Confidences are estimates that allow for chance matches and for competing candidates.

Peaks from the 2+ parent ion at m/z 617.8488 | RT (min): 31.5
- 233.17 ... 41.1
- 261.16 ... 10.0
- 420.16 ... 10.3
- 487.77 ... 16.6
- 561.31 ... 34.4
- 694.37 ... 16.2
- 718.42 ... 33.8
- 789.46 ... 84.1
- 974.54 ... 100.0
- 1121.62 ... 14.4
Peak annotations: 233.17 -> a2 | 261.16 -> b2 | 487.77 -> y9++ | 561.31 -> y10++ | 718.42 -> y6 | 789.46 -> y7 | 974.54 -> y9 | 1121.62 -> y10
Peptide: IFGQANTSLKR
How sure: 0.90
Mods: none
Calculated monoisotopic mass: 1233.6830 Da
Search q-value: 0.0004
Protein's organism: Mus musculus
Neutral mass: 1233.683 Da

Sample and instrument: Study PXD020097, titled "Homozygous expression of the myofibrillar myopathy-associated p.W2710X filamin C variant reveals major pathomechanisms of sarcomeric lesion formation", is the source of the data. Sample species: Mus musculus. The sample: material: soleus muscle fiber sarcoplasm, laser-microdissected; extract: tryptic digest. enzyme=trypsin. Acquisition instrument: Q Exactive.